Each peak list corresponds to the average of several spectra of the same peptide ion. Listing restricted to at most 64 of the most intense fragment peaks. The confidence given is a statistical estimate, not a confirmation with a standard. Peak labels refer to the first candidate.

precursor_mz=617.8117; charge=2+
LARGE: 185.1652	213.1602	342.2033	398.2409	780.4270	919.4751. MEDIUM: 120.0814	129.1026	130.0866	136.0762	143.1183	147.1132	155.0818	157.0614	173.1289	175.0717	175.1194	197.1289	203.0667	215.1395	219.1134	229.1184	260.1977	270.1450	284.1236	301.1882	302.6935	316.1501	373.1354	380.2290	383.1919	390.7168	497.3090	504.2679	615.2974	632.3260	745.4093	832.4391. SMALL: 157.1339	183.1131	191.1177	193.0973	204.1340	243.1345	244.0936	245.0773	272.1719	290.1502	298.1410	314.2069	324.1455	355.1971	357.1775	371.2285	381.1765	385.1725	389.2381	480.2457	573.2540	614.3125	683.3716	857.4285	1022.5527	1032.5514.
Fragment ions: 129.1026 = y1-H2O | 130.0866 = y1-NH3 | 147.1132 = y1 | 175.0717 = a2 | 203.0667 = b2 | 260.1977 = y2 | 298.1410 = b3-H2O | 316.1501 = b3 | 357.1775 = int(IQD) | 371.2285 = y3-H2O | 373.1354 = int(QDE) | 385.1725 = b4-H2O | 389.2381 = y3 | 504.2679 = y4 | 614.3125 = y5-H2O | 615.2974 = y5-NH3 | 632.3260 = y5 | 745.4093 = y6 | 832.4391 = y7 | 919.4751 = y8 | 1032.5514 = y9
Suggested sequence: SDLSSIQDEIK (very high, 99%)
Mods: none
Intensity explained: 25%
Backbone bonds with an ion: 9 of 10
Source protein: Flagellin (fliC, P04949)
Protein's organism: Escherichia coli

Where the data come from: The analysed material came from Escherichia coli. Precursor fragmentation: HCD.